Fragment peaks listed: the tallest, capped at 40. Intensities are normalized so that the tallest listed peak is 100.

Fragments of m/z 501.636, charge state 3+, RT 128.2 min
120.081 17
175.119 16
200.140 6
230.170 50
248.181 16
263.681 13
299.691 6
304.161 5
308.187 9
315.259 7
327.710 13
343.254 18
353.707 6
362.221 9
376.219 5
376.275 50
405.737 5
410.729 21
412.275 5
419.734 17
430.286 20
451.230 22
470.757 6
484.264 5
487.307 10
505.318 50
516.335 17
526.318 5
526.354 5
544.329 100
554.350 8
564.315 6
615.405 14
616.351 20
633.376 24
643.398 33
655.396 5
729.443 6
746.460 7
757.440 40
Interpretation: (+229.16)-LSNVNLQEK(+229.16) - 99%
Modifications: a TMT 6/10/11-plex tag on the N-terminus and a TMT 6/10/11-plex tag on K9; Chemical formula: C60[13C]8H117N15[15N]2O20; Cleavages seen: 8 of 8; Protein match: Nucleolar complex protein 2 homolog (NOC2L, Q9Y3T9); Organism: Homo sapiens
Ion assignments:
mz,ion
230.17,cleaved tag
308.19,y3-H2O++
315.26,a1
343.25,b1
376.28,y1
412.28,b2-H2O
430.29,b2
487.31,y2-H2O
505.32,y2
516.34,a3
526.32,b3-H2O
544.33,b3
615.41,a4
616.35,y3-NH3
633.38,y3
643.40,b4
729.44,a5
746.46,y4
757.44,b5

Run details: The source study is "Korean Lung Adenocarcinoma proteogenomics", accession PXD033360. organism=Homo sapiens. Digestion: trypsin. Run on Q Exactive, fragmented with HCD.